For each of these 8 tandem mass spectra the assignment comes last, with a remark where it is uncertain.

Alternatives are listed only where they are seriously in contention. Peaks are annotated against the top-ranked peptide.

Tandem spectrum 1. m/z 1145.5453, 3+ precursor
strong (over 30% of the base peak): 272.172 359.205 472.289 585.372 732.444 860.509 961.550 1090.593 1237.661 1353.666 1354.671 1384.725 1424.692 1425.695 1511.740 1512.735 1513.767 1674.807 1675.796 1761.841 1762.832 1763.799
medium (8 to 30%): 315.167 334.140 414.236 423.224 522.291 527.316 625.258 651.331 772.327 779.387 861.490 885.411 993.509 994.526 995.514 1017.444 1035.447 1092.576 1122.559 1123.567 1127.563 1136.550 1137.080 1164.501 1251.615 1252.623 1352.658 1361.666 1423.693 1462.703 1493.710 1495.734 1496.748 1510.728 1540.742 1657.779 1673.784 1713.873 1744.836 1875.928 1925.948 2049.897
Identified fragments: y2 +PR (272.172), y3 +S (359.205), y4 +L (472.289), y5 +I (585.372), y6 +F (732.444), y7 +Q (860.509), y8 +T (961.550), y9 +E (1090.593), y10 +F (1237.661), y11 +F (1384.725), y12 +E (1513.767), y14 +SL (1713.873), y19^2 (1136.550), b3 +FGE (334.140), b5 +YQ (625.258), b6 +F (772.327), b7 +L (885.411), y12-NH3 (1496.748), y19-H2O^2 (1127.563)
Assignment: FGEYQFLM[+15.9949]EKEDGESLEFFETQFILSPR selected as M+2
Estimated confidence: confident

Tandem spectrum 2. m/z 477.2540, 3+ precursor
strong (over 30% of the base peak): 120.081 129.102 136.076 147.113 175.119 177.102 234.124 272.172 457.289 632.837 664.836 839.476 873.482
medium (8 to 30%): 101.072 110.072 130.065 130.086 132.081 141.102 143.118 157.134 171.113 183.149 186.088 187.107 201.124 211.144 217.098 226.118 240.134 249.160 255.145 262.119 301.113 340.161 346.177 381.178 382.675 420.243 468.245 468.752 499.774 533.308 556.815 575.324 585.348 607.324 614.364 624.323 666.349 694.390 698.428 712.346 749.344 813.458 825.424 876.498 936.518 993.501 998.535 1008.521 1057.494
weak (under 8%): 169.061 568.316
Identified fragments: y1 +R (175.119), y3 +PK[+57.0215] (457.289), y4 +Q (585.348), y5 +I (698.428), y6 +D (813.458), y8 +GQ (998.535), y8^2 (499.774), b2 +NF (262.119), y4-NH3 (568.316), a2 (234.124), Q immonium (101.072), F immonium (120.081)
Assignment: NFGIGQDIQPK[+57.0215]R
Estimated confidence: leaning

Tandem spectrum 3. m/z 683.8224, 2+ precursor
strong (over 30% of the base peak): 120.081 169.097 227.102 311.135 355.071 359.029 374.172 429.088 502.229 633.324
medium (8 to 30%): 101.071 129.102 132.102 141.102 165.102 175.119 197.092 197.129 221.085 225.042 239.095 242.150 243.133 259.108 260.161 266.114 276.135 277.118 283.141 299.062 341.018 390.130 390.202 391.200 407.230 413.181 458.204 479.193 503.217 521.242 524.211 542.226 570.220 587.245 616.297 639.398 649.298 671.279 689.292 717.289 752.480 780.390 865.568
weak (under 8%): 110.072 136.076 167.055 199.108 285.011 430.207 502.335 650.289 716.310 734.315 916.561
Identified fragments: y1 +L (132.102), y2 +Q (260.161), y3 +F (407.230), y5 +PE (633.324), y6 +F (780.390), b2 +D[-18.0106]V (197.092), b3 +N (311.135), b4 +F (458.204), b5 +E (587.245), b6 +F (734.315), y2-H2O (242.150), y2-NH3 (243.133), y3-NH3 (390.202), y5-NH3 (616.297), b5-NH3 (570.220), b6-H2O (716.310), b6-NH3 (717.289), a2 (169.097), a3 (283.141), a4 (430.207), int EFP (374.172), int PEFQ (502.229), int EFPE (503.217), int FEFP (521.242), Q immonium (101.071), F immonium (120.081)
Assignment: D[-18.0106]VNFEFPEFQL
Estimated confidence: fairly confident
Precursor mass error: +4.5 ppm

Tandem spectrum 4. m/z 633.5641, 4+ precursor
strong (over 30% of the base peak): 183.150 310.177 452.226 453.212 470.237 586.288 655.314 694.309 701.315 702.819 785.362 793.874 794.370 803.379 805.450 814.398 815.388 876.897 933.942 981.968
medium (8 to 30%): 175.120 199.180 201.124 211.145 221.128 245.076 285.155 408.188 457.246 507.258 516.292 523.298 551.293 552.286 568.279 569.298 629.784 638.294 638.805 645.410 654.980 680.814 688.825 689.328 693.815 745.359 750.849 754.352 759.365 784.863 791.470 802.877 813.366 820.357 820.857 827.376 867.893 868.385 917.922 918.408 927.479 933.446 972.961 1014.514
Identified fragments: y2 +YK (310.177), y3 +F (457.246), y4 +E (586.288), y5 +D (701.315), y6 +L (814.398), y7 +L (927.479), y8 +S (1014.514), y13^2 (820.357), y14^2 +L (876.897), y15^2 +I (933.446), y16^2 +P (981.968), b5 (470.237), b6 +V (569.298), y4-H2O (568.279), y14-H2O^2 (867.893), y14-NH3^2 (868.385), y16-H2O^2 (972.961), b5-H2O (452.226), b5-NH3 (453.212), b6-H2O (551.293), b6-NH3 (552.286), int PI-CO (183.150), int LS (201.124), int PI (211.145), int DE (245.076), int GLN (285.155), y13^2+i (820.857), y15^2+i (933.942)
Assignment: QGLNGVPILSEEELSLLDEFYK, carrying a potassium ion in place of a proton (+37.956 Da) at an undetermined site
Estimated confidence: fairly confident

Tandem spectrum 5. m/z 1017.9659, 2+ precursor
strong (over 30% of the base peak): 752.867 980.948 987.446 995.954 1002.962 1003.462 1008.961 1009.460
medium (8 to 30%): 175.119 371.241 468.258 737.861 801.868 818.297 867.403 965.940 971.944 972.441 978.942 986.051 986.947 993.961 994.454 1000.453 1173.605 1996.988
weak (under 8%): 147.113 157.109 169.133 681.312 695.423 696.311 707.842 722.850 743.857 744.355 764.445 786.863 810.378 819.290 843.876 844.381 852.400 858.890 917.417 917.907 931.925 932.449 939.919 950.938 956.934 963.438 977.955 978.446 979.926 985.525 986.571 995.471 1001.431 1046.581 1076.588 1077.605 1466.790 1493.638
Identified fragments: none
Assignment: unidentified

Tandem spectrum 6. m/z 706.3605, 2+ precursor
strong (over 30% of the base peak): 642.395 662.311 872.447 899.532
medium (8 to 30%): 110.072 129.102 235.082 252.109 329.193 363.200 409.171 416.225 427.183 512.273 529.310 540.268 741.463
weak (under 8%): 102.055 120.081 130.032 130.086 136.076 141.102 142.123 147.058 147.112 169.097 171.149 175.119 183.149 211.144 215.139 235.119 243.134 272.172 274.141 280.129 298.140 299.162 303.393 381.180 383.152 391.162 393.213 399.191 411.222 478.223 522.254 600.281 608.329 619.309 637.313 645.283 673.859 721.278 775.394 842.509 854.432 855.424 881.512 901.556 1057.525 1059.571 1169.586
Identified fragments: y1 +R (175.119), y3 +ST (363.200), y4 +D (478.223), y6 +PS (662.311), y7 +I (775.394), y8 +P (872.447), y11 +D[-18.0106]VT (1169.586), b2 +IE (243.134), b5 +D[-18.0106]VT (540.268), b6 +P (637.313), y6-NH3 (645.283), y8-H2O (854.432), y8-NH3 (855.424), b5-H2O (522.254), b6-H2O (619.309), a2 (215.139), a5 (512.273), int D[-18.0106]VT-H2O (280.129), int D[-18.0106]VT (298.140), int ED[-18.0106]VT (427.183), E immonium (102.055)
Assignment: IED[-18.0106]VTPIPSDSTR
Estimated confidence: tentative
Next best: IEDVT[-18.0106]PIPSDSTR, tentative
Positional isomers that this scan does not fully resolve.

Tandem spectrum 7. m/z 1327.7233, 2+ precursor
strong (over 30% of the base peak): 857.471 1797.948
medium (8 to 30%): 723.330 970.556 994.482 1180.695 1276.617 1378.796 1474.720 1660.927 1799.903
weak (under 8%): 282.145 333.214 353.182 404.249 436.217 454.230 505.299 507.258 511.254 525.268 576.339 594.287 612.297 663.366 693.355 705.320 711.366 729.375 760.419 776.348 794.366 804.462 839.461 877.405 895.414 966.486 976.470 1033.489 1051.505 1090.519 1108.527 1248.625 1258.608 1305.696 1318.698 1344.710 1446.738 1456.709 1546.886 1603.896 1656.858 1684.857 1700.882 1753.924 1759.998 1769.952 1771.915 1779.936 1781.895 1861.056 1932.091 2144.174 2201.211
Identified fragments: y3 +SVK (333.214), y4 +A (404.249), y5 +T (505.299), y6 +A (576.339), y7 +S (663.366), y8 +P (760.419), y9 +P (857.471), y10 +L (970.556), y12 +PL (1180.695), y14 +PT (1378.796), y16 +PA (1546.886), y17 +G (1603.896), y18 +G (1660.927), y19 +V (1759.998), y20 +T (1861.056), y21 +A (1932.091), y23 +PD (2144.174), b3 +PPS (282.145), b4 +A (353.182), b5 +T (454.230), b6 +G (511.254), b8 +PD (723.330), b9 +A (794.366), b10 +T (895.414), b11 +V (994.482), b12 +G (1051.505), b13 +G (1108.527), b15 +PA (1276.617), b17 +PT (1474.720), b19 +PL (1684.857), b20 +L (1797.948), y9-H2O (839.461), b5-H2O (436.217), b8-H2O (705.320), b9-H2O (776.348), b10-H2O (877.405), b11-H2O (976.470), b12-H2O (1033.489), b13-H2O (1090.519), b15-H2O (1258.608), b17-H2O (1456.709), b20-H2O (1779.936), a11 (966.486), a15 (1248.625), a19 (1656.858), a20 (1769.952), p-H2O^2 (1318.698), int PPSATA (525.268)
Assignment: PPSATGPDATVGGPAPTPLLPPSATASVK
Estimated confidence: fairly confident
Precursor mass error: +13.5 ppm

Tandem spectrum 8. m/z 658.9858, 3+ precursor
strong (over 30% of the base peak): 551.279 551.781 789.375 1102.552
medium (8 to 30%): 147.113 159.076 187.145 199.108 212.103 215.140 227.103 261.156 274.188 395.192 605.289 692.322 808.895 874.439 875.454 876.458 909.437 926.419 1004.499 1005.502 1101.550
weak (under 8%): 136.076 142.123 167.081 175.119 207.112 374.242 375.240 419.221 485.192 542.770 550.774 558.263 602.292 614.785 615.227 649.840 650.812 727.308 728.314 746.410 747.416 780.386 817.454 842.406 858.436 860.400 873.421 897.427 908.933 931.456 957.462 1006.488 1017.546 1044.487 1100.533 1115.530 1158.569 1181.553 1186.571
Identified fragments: y1 +K (147.113), y5 (419.221), y7 +GE (605.289), y8 +S (692.322), y9 +P (789.375), y9^2 (395.192), y10 +A (860.400), y11 +A (931.456), y17^2 (780.386), y18^2 +G (808.895), y19^2 +E (873.421), y20^2 +A (908.933), b2 +AS (159.076), b11 (1044.487), b12 +A (1115.530), b13 +A (1186.571), y10-H2O (842.406), b3-H2O (212.103), b10-H2O (875.454), a13 (1158.569), y20^2+i (909.437)
Assignment: ASAEGPLLGPEAAPSGEGAGSK with a sodium ion in place of a proton (+21.982 Da); the site is not settled
Estimated confidence: fairly confident

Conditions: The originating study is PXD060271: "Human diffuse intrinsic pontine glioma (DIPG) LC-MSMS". The sample material stems from Homo sapiens. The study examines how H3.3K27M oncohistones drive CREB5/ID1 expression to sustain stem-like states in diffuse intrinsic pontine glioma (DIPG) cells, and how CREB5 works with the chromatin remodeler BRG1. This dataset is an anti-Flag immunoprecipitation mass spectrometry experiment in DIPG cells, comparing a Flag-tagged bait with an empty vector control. The proteins underwent trypsin digestion. The mass spectrometer used was Q Exactive HF, with HCD as the fragmentation method.